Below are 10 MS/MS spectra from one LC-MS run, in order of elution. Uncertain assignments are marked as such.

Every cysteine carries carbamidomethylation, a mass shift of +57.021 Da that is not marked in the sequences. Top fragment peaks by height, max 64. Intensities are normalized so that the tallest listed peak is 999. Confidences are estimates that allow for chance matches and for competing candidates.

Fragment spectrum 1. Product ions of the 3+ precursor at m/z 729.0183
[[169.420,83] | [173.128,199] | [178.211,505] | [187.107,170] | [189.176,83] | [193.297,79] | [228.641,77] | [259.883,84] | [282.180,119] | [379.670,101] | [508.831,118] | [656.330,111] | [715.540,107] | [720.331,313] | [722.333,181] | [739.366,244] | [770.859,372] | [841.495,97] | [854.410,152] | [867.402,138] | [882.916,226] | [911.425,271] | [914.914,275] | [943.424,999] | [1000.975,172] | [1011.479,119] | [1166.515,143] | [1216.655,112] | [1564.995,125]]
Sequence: VSIGGGSSPGGPDHLFPM[Oxidation]ETAR (90%)
Theoretical neutral mass: 2184.0270 Da
Mass error: +2.8 ppm
Bond coverage: 7 of 21
Order not fixed by the main ion series: V1-S2, G5-S8, G10-L15, P17-R22
Ion assignments:
720.331	y6
867.402	y7
722.333	y13^2+
770.859	y14^2+
914.914	y18^2+
943.424	y19^2+
187.107	b2
656.330	y6-64
882.916	y18-64^2+
911.425	y19-64^2+
282.180	b3-18

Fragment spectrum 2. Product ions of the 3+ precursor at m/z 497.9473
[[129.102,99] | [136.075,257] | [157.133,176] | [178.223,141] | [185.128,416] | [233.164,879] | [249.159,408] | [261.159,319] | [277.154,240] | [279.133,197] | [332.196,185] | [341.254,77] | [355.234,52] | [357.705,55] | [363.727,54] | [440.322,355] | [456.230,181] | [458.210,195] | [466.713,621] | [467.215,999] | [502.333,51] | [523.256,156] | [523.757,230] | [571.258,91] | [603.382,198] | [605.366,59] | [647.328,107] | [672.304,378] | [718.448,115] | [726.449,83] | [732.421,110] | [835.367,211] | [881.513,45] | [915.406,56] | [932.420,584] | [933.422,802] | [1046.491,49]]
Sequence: RFNGATLETLLTR (90%)
Theoretical neutral mass: 1490.8205 Da
Mass error: -0.3 ppm
Bond coverage: 4 of 12
Organism: Mycolicibacterium smegmatis
Order not fixed by the main ion series: R1-T6, L10-R13
Ion assignments:
502.333	y4
603.382	y5
732.421	y6
647.328	b6
357.705	y6-18^2+
458.210	b4-17
Probably mixed in: FLALLPYTDSHGR, charge 3, m/z 497.26; its peaks: b2 261.159, b3 332.196, y4 456.230, y5 571.258, y6 672.304, y7 835.367, y8 932.420

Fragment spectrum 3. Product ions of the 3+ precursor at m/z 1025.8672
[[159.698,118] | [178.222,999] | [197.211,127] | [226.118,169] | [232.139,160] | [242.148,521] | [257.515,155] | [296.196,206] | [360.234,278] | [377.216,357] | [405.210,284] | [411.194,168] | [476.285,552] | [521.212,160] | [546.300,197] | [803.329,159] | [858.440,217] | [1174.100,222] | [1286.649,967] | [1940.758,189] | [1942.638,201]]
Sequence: GLAYVPQGQQSFGQLTTAENLQVVADGRK (60%)
Ion assignments:
360.234	y3
546.300	y5
1174.100	y22^2+
1286.649	y24^2+
242.148	b3
405.210	b4
377.216	a4
411.194	int(PQGQ)

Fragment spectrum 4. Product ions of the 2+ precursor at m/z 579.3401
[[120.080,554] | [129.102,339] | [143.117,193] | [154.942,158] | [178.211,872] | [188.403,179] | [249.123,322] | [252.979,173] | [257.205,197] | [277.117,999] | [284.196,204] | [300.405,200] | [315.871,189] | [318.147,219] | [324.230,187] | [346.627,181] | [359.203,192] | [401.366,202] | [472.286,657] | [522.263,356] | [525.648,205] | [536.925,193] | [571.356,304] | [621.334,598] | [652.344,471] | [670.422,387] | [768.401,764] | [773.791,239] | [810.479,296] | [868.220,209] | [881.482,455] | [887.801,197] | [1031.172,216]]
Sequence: GLLGM[Oxidation]VVPSLR (90%)
Theoretical neutral mass: 1156.6638 Da
Mass error: +1.6 ppm
Bond coverage: 4 of 10
Order not fixed by the main ion series: G1-L3, G4-M5, P8-R11
Ion assignments:
472.286	y4
571.356	y5
670.422	y6
284.196	b3
810.479	y8-64
143.117	a2

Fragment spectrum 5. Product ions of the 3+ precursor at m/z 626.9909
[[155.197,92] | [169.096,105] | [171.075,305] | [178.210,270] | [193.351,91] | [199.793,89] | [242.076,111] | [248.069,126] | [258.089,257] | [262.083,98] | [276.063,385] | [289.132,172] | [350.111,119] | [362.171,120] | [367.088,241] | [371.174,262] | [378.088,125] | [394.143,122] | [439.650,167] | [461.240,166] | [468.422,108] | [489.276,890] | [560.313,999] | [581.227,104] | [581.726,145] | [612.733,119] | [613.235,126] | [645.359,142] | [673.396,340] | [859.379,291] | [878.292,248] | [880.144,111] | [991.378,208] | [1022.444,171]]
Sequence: ALPTYVPADDYLAGVSAR (60%)
Ion assignments:
489.276	y5
560.313	y6
673.396	y7
645.359	b6
362.171	int(PTY)
461.240	int(PTYV)

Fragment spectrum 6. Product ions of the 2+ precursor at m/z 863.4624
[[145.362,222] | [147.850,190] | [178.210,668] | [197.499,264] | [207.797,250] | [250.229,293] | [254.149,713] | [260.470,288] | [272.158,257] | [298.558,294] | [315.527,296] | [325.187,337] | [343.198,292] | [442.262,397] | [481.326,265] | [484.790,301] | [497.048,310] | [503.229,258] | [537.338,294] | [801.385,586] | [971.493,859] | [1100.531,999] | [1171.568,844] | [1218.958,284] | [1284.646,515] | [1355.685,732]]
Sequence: ATVVALAEGLQTSFYR (90%)
Theoretical neutral mass: 1724.9097 Da
Mass error: +0.3 ppm
Bond coverage: 7 of 15
Organism: Mycolicibacterium smegmatis
Order not fixed by the main ion series: A1-V3, G9-L10, Q11-R16
Ion assignments:
801.385	y6
971.493	y8
1100.531	y9
1171.568	y10
1284.646	y11
1355.685	y12
272.158	b3
442.262	b5
254.149	b3-18
537.338	b6-18
325.187	int(LQT-18)
343.198	int(LQT)

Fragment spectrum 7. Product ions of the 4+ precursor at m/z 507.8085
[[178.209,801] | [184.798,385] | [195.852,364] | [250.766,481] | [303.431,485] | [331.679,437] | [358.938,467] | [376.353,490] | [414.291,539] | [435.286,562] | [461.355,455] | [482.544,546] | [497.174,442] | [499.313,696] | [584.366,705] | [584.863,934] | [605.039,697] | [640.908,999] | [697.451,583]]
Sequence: TPEGLHIIAVQIAGLIARR (90%)
Theoretical neutral mass: 2027.2004 Da
Mass error: +2.2 ppm
Bond coverage: 6 of 18
Organism: Mycolicibacterium smegmatis
Order not fixed by the main ion series: P2-H6, A9-V10, I12-R19
Ion assignments:
435.286	y8^2+
499.313	y9^2+
584.366	y11^2+
640.908	y12^2+
697.451	y13^2+
482.544	y18^4+
584.863	y11^2+ isotope

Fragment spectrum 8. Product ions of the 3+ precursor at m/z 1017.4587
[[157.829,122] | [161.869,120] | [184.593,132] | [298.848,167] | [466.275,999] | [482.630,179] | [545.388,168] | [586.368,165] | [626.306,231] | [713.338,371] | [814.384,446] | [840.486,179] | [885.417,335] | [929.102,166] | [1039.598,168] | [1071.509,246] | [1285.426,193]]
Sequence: YGEPVTVDDPWGYGNSLEWATSCPPPR (60%)
Ion assignments:
466.275	y4
626.306	y5
713.338	y6
814.384	y7
885.417	y8
1071.509	y9

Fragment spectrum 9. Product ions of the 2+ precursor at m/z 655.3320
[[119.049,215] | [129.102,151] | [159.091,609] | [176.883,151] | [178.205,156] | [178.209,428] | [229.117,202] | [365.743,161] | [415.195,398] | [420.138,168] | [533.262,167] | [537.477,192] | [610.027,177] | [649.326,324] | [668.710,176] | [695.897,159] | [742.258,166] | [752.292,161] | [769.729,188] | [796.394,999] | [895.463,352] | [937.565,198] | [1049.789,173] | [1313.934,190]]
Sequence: LDWVFETFPR (90%)
Theoretical neutral mass: 1308.6503 Da
Mass error: -0.6 ppm
Bond coverage: 4 of 9
Order not fixed by the main ion series: L1-D2, E6-R10
Ion assignments:
649.326	y5
796.394	y6
895.463	y7
229.117	b2
415.195	b3
159.091	Imm-W

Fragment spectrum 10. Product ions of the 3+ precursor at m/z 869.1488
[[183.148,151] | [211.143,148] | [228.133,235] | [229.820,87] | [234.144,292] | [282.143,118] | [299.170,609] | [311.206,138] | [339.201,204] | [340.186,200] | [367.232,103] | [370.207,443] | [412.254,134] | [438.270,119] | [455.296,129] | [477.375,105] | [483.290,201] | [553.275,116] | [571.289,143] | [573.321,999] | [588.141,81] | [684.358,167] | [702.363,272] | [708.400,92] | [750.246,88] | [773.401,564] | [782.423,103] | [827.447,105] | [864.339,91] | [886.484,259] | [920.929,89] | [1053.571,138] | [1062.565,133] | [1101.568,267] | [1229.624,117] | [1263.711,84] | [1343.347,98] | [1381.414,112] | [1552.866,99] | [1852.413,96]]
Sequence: LNALAPGAIMTPLLQSQLAEPLESK (99%)
Theoretical neutral mass: 2604.4197 Da
Mass error: +1.9 ppm
Bond coverage: 15 of 24
Order not fixed by the main ion series: L1-N2, P6-A8, I9-M10, P12-L13, S16-Q17, P21-E23, S24-K25
Ion assignments:
234.144	y2
573.321	y5
702.363	y6
773.401	y7
886.484	y8
1101.568	y10
1229.624	y11
827.447	y15^2+
228.133	b2
299.170	b3
412.254	b4
483.290	b5
708.400	b8
1053.571	b11
1263.711	b13
684.358	y6-18
282.143	b3-17
455.296	a5
183.148	int(PL-28)
211.143	int(PL)
339.201	int(LAPG)
340.186	int(EPL)
370.207	int(NALA)
571.289	int(PGAIMT)

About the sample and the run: Species: Mycolicibacterium smegmatis. Sample details: material: cells; genotype: wild type (untagged); time: stationary phase (24 h); medium: Middlebrook 7H9 with 0.2% glycerol and 0.05% Tween 80; extract: anti-FLAG immunoprecipitation eluate. Cleaved with trypsin. Peptides were fragmented with HCD and the spectra were recorded on Orbitrap Fusion Lumos.